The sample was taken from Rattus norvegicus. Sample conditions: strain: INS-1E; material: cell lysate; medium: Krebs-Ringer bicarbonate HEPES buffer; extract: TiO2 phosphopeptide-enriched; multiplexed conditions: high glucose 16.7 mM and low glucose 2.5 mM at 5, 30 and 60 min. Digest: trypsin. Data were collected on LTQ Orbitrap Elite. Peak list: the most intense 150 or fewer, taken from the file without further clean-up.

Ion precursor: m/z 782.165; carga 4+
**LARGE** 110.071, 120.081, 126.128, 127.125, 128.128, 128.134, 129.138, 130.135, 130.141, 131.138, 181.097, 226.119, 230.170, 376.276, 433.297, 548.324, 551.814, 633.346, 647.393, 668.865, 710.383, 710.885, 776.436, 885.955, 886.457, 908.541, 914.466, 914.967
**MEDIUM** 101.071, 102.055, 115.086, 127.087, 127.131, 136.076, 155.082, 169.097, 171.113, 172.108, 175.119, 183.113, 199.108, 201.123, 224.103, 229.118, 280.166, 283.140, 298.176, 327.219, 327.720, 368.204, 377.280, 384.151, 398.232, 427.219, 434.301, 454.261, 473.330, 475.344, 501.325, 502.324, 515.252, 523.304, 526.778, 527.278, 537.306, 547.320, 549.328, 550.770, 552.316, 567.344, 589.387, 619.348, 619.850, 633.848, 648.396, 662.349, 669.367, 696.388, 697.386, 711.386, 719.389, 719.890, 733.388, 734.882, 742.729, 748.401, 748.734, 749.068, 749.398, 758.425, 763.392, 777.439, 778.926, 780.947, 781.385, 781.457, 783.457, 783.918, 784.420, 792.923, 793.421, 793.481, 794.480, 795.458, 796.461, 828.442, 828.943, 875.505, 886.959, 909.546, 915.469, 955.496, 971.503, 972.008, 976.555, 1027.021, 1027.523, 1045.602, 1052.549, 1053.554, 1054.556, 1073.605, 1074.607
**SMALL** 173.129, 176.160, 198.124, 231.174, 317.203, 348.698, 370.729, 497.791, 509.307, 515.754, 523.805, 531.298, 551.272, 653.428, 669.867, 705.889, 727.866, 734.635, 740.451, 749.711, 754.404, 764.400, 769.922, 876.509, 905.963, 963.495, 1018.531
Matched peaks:
101.071 immonium Q
102.055 immonium E
110.071 immonium H
120.081 immonium F
126.128 reporter ion
127.087 int(GP-28)
127.125 reporter ion
127.131 reporter ion
128.128 reporter ion
128.134 reporter ion
129.138 reporter ion
130.135 reporter ion
130.141 reporter ion
131.138 reporter ion
136.076 immonium Y
155.082 int(GP)
171.113 int(PT-28)
173.129 int(TV-28)
181.097 int(PT-18)
183.113 int(TV-18)
198.124 int(PQ-28)
199.108 int(PT)
201.123 int(TV)
226.119 int(PQ)
229.118 int(EV)
230.170 whole tag
231.174 whole tag 13C
280.166 int(PTV-18)
283.140 int(GPQ)
298.176 int(PTV)
317.203 b1
348.698 b4^2
376.276 y1
377.280 y1 13C
398.232 b5^2
427.219 int(PTVE)
433.297 y2
434.301 y2 13C
454.261 b2
523.304 b7^2
523.805 b7^2 13C
531.298 y3-17
537.306 y8^2
548.324 y3
549.328 y3 13C
551.814 b8^2
552.316 b8^2 13C
567.344 b3
633.346 b9^2
633.848 b9^2 13C
647.393 y4
648.396 y4 13C
668.865 b10^2
669.367 b10^2 13C
669.867 b10^2 13C2
696.388 b4
697.386 b4 13C
710.383 b11-18^2
710.885 b11-18^2 13C
711.386 b11-18^2 13C2
719.389 b11^2
719.890 b11^2 13C
758.425 y5-18
776.436 y5
777.439 y5 13C
783.918 b12-18^2
784.420 b12-18^2 13C
792.923 b12^2
793.421 b12^2 13C
795.458 b5
796.461 b5 13C
828.442 b13^2
828.943 b13^2 13C
875.505 y6
876.509 y6 13C
885.955 b14^2
886.457 b14^2 13C
886.959 b14^2 13C2
908.541 b6
909.546 b6 13C
914.466 b15^2
914.967 b15^2 13C
915.469 b15^2 13C2
976.555 y7
1027.021 b17^2
1027.523 b17^2 13C
1045.602 b7
1073.605 y8
1074.607 y8 13C
Top hit: [+229.1629]-SHIEVIHGYATFADGPQPTVEVN[+0.9840]GK[+229.1629] - 0.99
Modifications: a TMT 6/10/11-plex tag on the N-terminus, deamidation on N23 and a TMT 6/10/11-plex tag on K25; Bond coverage: 23 of 24; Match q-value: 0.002; Protein's organism: Rattus norvegicus; Measured neutral mass: 3124.631 Da; Order taken from the database: P16-Q17